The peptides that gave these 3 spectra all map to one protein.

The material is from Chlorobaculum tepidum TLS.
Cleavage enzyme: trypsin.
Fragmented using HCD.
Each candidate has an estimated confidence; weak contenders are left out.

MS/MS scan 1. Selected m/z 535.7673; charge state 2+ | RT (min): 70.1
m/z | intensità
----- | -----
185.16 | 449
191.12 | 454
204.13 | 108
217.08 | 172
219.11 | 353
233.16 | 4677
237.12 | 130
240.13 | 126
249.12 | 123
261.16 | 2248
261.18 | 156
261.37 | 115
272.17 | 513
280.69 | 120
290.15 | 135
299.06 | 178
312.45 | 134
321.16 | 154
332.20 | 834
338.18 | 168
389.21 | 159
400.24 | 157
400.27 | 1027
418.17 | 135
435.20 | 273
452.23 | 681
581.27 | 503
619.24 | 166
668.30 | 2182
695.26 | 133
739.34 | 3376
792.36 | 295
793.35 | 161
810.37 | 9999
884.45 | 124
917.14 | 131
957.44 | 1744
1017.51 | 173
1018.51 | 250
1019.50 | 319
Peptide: LFAASENYR
Certainty: 0.99
Close rivals: none found
Fragment annotation:
810.37  y7
233.16  a2
739.34  y6
261.16  b2
668.30  y5
957.44  y8
332.20  b3
452.23  y3
581.27  y4
191.12  FA-CO internal
219.11  FA internal
792.36  y7-H2O
435.20  y3-NH3
217.08  SE internal
338.18  y2
793.35  y7-NH3
321.16  y2-NH3
290.15  FAA internal

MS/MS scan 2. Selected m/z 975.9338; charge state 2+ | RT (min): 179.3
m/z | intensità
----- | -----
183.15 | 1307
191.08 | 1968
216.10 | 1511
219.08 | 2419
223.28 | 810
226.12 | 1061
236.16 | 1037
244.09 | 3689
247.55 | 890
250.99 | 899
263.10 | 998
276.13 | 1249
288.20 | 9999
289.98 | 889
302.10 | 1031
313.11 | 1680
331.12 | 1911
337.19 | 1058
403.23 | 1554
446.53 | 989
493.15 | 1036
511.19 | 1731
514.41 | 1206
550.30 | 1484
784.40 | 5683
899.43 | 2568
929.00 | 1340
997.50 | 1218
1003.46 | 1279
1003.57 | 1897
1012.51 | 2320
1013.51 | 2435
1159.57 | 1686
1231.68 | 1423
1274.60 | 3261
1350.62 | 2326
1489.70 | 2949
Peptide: SMNESQDFLDSFFDLR
Certainty: 0.99
Close rivals: none found
Fragment annotation:
288.20  y2
784.40  y6
244.09  NE internal
1274.60  y10
1489.70  y12
899.43  y7
1013.51  y8 isotope
219.08  b2
1012.51  y8
191.08  a2
331.12  NES internal
1159.57  y9
313.11  NES-H2O internal
403.23  y3
216.10  SQ internal
550.30  y4
263.10  DF internal

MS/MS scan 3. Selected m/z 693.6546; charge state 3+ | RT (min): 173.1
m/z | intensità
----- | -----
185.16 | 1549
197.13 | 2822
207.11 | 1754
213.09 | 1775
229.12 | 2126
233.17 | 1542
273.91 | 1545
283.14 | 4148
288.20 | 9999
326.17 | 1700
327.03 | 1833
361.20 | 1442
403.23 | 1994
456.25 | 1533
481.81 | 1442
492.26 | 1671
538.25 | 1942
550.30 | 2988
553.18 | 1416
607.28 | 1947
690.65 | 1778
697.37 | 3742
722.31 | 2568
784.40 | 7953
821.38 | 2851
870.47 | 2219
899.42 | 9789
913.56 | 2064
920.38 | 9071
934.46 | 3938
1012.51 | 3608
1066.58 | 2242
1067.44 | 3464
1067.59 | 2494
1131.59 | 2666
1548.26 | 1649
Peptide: KSMNESQDFLDSFFDLR
Certainty: 0.99
Close rivals: none found
Fragment annotation:
288.20  y2
899.42  y7
920.38  b8
784.40  y6
697.37  y5
1012.51  y8
1067.44  b9
550.30  y4
229.12  LD internal
403.23  y3
Probable co-eluting peptide: YFPDPDLVPVLVDDGM(+15.99)IR (3+, m/z 693.02): y4 492.26, y5 607.28, y6 722.31, y7 821.38, y8 934.46

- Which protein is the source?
  ExbB/TolQ family protein (CT0633, Q8KEQ3).

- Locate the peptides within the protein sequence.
  KSMNESQDFLDSFFDLR (47-63), SMNESQDFLDSFFDLR (48-63), LFAASENYR (68-76).

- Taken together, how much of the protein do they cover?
  12% coverage, from 26 of 219 residues.